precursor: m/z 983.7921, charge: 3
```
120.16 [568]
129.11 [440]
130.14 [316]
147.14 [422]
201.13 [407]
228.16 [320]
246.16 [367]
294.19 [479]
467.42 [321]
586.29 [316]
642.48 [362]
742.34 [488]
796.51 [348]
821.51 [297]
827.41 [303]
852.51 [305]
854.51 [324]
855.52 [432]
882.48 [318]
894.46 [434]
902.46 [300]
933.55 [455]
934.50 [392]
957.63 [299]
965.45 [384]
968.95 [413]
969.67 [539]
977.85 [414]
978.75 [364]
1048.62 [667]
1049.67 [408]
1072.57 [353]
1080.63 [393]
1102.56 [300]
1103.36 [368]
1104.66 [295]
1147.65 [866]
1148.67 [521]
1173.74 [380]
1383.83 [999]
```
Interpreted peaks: 147.14 = y1 +K | 294.19 = y2 +F | 796.51 = y6 | 933.55 = y7 +H | 467.42 = y7(2+) | 1048.62 = y8 +D | 1147.65 = y9 +V | 1104.66 = y19(2+) | 246.16 = b2 +[+57.0215]-ST | 742.34 = b7 | 855.52 = b8 +L | 852.51 = b16(2+) | 129.11 = y1-H2O | 228.16 = b2-H2O | 894.46 = b9-H2O | 977.85 = parent-H2O(3+) | 120.16 = imm(F) | 1049.67 = y8 M+1 | 1148.67 = y9 M+1
Proposed peptide: [+57.0215]-STSGNTHLGGEDFDNNVVDHFIELFK, tentative
Precursor neutral mass: 2948.354 Da

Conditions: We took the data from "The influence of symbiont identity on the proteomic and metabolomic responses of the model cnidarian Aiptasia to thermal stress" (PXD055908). This sample is of Exaiptasia diaphana origin. The sample: material: host tissue fraction (symbionts removed). Cleavage enzyme: trypsin. How were the spectra acquired? On Orbitrap Fusion Lumos, using HCD. MS2 resolution: low (0.5 m/z tolerance).